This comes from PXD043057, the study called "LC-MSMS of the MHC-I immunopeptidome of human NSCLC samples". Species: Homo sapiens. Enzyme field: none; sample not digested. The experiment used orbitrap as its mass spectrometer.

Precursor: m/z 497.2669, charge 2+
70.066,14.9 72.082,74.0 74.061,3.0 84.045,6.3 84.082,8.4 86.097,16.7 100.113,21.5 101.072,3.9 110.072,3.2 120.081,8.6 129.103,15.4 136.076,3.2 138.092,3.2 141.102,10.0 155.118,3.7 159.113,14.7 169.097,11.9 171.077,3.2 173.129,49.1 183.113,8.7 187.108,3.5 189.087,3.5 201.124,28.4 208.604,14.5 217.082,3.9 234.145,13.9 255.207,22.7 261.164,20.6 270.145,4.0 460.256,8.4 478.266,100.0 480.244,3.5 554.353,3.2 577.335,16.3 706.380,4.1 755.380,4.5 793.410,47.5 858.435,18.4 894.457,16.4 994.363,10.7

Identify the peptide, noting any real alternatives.
VTSEVPFSK, probability 0.99

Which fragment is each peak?
478.266 y4; 72.082 V immonium; 173.129 a2; 793.410 y7; 201.124 b2; 894.457 y8; 577.335 y5; 129.103 y1-H2O; 70.066 P immonium; 234.145 y2; 183.113 b2-H2O; 120.081 F immonium; 460.256 y4-H2O; 84.082 K-NH3 immonium; 84.045 E-H2O immonium; 706.380 y6; 270.145 b3-H2O; 217.082 SE internal; 189.087 TS internal; 171.077 TS-H2O internal; 74.061 T immonium

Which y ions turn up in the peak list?
y2, y4, y5, y6, y7 and y8.

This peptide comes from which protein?
Large ribosomal subunit protein eL22 (RPL22, P35268), residues 72 to 80.